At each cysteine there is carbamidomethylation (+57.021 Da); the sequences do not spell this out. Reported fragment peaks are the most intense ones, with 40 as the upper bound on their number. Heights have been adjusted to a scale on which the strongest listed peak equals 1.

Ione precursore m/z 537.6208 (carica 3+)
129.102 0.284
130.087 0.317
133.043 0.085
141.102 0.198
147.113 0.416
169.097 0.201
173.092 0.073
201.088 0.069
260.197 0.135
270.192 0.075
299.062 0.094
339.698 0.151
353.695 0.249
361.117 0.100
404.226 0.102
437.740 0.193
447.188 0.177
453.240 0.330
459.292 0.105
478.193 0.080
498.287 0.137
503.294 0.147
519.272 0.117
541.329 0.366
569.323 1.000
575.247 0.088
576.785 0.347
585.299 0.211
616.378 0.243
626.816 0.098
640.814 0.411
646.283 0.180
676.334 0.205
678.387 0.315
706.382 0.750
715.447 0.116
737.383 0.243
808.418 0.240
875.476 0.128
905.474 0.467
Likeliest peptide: RIPMAHPAYDQAIK (confidence 99%)
PTMs: none | Elemental formula: C72H115N21O19S | Theoretical neutral mass: 1609.8399 Da | Source protein: Glycine--tRNA ligase alpha subunit (glyQ, A1AZF6) | Measured neutral mass: 1609.841 Da | Residues whose order the peaks leave open: R1-I2, P3-M4
Marked peaks: {"b5": 569.323, "b6": 706.382, "y8": 905.474, "y1": 147.113, "b11(2+)": 640.814, "a5": 541.329, "b10(2+)": 576.785, "y8(2+)": 453.240, "y1-17": 130.087, "a6": 678.387, "y1-18": 129.102, "b6(2+)": 353.695, "y6": 737.383, "y7": 808.418, "b12(2+)": 676.334, "internal PA": 169.097, "internal PA-28": 141.102, "b8(2+)": 437.740, "internal PAYDQA": 646.283, "internal PAYD": 447.188, "b4": 498.287, "y2": 260.197, "b9(2+)": 519.272, "y4": 459.292, "internal PAYDQ": 575.247, "internal AYDQ": 478.193, "b2": 270.192}
Looks chimeric with: AECVLVATGR (2+, m/z 538.28): b2 201.088, b3 361.117, y4 404.226, y5 503.294, y6 616.378, y7 715.447, y8 875.476

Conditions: The sample originates from Paracoccus denitrificans PD1222. Conditions of this sample: strain: PD1222; material: cells; time: mid-exponential phase; extract: SDS lysate, tryptic peptides (SP3). The peptides come from proteins digested with trypsin. The mass spectrometer used for acquisition was Q Exactive.